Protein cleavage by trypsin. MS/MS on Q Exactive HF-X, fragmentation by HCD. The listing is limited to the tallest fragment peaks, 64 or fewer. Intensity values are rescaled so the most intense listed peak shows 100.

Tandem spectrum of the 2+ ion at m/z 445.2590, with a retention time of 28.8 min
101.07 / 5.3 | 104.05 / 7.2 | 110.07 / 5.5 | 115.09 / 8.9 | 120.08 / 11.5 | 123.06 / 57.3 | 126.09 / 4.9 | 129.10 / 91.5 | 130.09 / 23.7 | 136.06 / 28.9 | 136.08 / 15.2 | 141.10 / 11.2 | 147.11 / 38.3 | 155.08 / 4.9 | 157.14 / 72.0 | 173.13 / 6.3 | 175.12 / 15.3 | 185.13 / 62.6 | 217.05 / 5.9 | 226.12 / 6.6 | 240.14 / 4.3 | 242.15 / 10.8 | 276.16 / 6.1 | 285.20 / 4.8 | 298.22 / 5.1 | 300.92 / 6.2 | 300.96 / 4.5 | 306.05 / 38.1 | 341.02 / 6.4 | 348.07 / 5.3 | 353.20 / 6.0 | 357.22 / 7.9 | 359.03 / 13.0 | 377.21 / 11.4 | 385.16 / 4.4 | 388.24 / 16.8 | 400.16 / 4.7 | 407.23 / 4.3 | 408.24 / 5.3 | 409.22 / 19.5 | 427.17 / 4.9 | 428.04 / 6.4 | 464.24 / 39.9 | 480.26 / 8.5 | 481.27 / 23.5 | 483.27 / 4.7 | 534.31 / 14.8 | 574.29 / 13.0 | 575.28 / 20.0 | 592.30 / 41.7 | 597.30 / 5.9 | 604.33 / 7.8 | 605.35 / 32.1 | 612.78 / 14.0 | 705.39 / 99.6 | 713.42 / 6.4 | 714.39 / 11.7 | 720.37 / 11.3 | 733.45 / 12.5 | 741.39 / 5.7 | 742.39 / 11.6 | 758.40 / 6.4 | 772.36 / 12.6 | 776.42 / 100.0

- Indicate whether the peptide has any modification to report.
  The answer is no.

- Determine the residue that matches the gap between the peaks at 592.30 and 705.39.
  Between the peaks lies a gap of 113.09, matching leucine or isoleucine (L/I), for which the residue mass is 113.08.

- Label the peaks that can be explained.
  immonium Q 101.07; y1-H2O 129.10; y1-NH3 130.09; y1 147.11; a2 157.14; b2 185.13; int. IQ 242.15; y2 276.16; b3 298.22; y6++ 353.20; y3 377.21; y4 464.24; y5-H2O 574.29; y5-NH3 575.28; y5 592.30; y6 705.39; y7 776.42

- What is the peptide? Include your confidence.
  IAIQSTEK
Conf.: 99%
Competing matches: none in contention